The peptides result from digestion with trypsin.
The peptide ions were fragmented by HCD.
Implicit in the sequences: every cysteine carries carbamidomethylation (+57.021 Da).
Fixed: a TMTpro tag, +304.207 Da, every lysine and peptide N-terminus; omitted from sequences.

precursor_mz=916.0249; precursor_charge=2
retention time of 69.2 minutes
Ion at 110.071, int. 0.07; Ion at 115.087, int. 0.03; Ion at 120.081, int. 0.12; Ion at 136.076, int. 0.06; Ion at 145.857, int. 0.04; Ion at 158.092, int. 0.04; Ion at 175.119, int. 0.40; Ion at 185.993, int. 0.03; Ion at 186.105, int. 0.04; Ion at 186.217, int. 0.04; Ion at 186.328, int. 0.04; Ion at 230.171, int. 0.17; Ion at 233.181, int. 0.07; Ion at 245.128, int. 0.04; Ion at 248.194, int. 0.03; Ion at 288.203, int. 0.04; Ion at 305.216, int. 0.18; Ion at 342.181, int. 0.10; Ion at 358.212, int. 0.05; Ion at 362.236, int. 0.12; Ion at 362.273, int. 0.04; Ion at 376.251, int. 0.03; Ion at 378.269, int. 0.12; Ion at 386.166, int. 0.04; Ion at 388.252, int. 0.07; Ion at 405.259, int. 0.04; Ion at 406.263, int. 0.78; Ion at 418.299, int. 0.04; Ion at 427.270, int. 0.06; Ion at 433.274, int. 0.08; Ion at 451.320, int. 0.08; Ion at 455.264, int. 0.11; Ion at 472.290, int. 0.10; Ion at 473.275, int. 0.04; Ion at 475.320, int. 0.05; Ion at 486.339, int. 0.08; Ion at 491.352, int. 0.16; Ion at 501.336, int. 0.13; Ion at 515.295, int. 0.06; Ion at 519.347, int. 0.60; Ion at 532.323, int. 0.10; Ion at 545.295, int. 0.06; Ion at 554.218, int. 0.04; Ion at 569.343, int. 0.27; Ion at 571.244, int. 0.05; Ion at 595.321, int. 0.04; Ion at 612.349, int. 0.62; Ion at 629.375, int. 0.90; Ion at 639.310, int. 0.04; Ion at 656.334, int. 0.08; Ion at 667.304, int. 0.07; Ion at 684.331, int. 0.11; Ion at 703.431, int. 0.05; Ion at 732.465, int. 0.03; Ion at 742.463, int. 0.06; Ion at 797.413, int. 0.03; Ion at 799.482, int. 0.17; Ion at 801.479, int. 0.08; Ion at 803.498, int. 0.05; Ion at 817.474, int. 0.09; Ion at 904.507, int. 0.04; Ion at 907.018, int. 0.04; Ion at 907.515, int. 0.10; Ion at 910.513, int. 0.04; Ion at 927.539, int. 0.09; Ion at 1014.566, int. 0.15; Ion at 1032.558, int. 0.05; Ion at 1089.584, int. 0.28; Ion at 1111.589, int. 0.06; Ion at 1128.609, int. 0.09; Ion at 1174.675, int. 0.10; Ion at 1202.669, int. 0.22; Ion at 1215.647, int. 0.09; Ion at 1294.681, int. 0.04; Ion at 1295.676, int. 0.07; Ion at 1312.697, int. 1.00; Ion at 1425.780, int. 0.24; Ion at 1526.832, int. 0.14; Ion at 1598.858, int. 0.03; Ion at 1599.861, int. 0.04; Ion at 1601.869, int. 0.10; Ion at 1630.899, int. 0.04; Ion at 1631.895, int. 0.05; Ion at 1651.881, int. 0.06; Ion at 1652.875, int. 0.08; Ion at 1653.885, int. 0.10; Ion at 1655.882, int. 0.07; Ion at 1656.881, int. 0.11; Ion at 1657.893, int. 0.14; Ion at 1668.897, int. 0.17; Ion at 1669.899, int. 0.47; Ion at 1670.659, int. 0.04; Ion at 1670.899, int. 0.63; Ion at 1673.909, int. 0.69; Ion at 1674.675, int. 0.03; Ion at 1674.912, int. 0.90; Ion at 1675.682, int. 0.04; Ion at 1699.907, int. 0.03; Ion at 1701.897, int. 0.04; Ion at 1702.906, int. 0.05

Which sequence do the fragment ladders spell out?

The precursor at m/z 916.0249, charge 2+, has a neutral mass of 1830.035 Da.

The y ions, taken from the C-terminus, build up from water plus a proton (19.018):
y1 175.119: +156.101 = R
y2 288.203: +113.084 = L/I
y4 532.323: +244.120 = possibly F + P, or L/I + M
y5 629.375: +97.052 = P
y6 742.463: +113.088 = L/I
y7 799.482: +57.019 = G
y8 927.539: +128.057 = Q
y9 1014.566: +87.027 = S
y10 1128.609: +114.043 = N
y11 1215.647: +87.038 = S
y12 1312.697: +97.050 = P
y13 1425.780: +113.083 = L/I
Step from the final y ion to the whole peptide (MH+): 405.26 = T with the terminal +304.21

b ions read from the N-terminal end; the starting point is a proton (1.007):
b1 406.263: +405.256 = T with the terminal +304.21
b2 519.347: +113.084 = L/I
b4 703.431: +184.084 = possibly P + S
b5 817.474: +114.043 = N
b6 904.507: +87.033 = S
b7 1032.558: +128.051 = Q
b8 1089.584: +57.026 = G
b9 1202.669: +113.085 = L/I

These singly charged ions give only part of the sequence: TLPSNSQGLP[244.120]LR. L = Leu or Ile.

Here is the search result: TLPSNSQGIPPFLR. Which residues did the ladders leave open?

- PF: calculated 244.121, observed 244.120
The peptide's calculated mass is 1830.032 Da.

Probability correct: 99%
Marked peaks:
mz,ion
1312.697,y12
629.375,y5
406.263,b1
612.349,y5-17
519.347,b2
175.119,y1
1089.584,b8
1425.780,y13
1202.669,b9
305.216,cleaved tag
799.482,y7
491.352,a2
1014.566,y9
501.336,b2-18
120.081,immonium F
378.269,a1
455.264,internal IPPF
907.515,p-17(2+)
1174.675,a9
342.181,internal PPF
532.323,y4
927.539,y8
1215.647,y11
817.474,b5
1128.609,y10
1295.676,y12-17
1111.589,y10-17
742.463,y6
515.295,y4-17
1032.558,b7
358.212,internal PFL
703.431,b4
571.244,internal PSNSQG
158.092,y1-17
288.203,y2
1294.681,y12-18
910.513,y8-17
386.166,internal PSNS
907.018,p-18(2+)
245.128,internal PF
904.507,b6